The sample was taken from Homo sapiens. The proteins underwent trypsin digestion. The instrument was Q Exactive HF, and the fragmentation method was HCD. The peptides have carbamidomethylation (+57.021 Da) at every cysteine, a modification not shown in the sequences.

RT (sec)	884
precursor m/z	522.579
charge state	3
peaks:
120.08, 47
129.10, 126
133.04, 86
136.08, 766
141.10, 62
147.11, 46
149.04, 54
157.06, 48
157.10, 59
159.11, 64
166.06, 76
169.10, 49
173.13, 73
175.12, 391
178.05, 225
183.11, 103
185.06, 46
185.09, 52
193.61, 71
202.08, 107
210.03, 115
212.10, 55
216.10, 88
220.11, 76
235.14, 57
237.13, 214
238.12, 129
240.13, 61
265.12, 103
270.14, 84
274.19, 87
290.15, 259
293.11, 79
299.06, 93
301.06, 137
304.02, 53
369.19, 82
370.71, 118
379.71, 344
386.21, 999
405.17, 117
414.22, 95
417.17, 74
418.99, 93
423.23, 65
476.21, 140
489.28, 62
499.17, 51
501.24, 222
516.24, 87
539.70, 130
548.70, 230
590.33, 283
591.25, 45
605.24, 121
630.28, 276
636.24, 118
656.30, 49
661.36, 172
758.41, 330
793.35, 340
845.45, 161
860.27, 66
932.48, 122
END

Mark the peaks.
136.08,imm. Y
175.12,y1
185.06,b2-NH3
193.61,y3²⁺
202.08,b2
369.19,y3-NH3
386.21,y3
417.17,b4
501.24,y4
516.24,b5
630.28,y5
656.30,b7-H2O
793.35,y6

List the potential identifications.
SNSQVASVYEDPNR
Match confidence: 0.99
Likely also present: LSSPATLNSR, charge 2, m/z 523.29; its peaks: y4 489.28, y5 590.33, y6 661.36, y7 758.41, y8 845.45, y9 932.48